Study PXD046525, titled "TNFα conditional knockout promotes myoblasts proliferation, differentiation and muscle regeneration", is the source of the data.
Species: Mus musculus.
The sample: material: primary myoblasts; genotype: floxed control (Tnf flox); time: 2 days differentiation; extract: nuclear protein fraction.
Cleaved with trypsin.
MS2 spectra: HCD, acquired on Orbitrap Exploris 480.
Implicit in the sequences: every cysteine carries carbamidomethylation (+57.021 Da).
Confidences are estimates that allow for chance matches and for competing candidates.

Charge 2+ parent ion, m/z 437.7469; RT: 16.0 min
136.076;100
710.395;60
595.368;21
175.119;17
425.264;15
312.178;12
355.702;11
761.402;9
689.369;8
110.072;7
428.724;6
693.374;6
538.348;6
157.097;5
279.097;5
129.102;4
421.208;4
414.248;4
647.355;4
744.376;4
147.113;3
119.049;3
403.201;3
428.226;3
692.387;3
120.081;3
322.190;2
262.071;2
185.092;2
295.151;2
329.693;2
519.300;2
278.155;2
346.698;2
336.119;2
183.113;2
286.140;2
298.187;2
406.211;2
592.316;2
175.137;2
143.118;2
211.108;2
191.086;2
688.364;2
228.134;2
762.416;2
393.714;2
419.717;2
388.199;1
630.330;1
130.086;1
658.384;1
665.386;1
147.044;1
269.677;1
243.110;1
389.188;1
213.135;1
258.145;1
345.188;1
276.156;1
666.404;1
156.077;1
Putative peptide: INQIQMK - very likely
Mods: none
Elemental formula: C37H67N11O11S
Calculated monoisotopic mass: 873.4742 Da
Precursor error: +5.7 ppm
Share of listed intensity explained: 10%
Cleavages seen: 6 of 6
Annotated peaks: 147.113 y1 | 278.155 y2 | 406.211 y3 | 519.300 y4 | 647.355 y5 | 761.402 y6 | 228.134 b2 | 129.102 y1-H2O | 130.086 y1-NH3 | 388.199 y3-H2O | 389.188 y3-NH3 | 630.330 y5-NH3 | 744.376 y6-NH3 | 211.108 b2-NH3